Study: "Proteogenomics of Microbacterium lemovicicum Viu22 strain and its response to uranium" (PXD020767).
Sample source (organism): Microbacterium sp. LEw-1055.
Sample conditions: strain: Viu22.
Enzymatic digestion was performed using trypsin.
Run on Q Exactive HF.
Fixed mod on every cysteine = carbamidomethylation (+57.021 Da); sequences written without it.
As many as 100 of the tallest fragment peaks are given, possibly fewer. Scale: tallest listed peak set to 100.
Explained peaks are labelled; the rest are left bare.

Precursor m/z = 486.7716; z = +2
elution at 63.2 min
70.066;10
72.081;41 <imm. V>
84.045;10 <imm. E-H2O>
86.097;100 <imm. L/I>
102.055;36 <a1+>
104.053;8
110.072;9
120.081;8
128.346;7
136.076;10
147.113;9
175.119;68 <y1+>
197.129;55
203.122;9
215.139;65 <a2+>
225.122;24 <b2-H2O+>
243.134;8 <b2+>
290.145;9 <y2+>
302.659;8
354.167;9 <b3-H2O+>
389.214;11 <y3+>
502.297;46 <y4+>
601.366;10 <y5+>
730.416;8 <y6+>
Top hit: ELEVLVDR
P(correct): 99%
Mass error: -0.1 ppm
Matched intensity: 77%
Bonds covered: 6 of 7
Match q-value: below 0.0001
Neutral mass: 971.529 Da
Order not fixed by the main ion series: E1-L2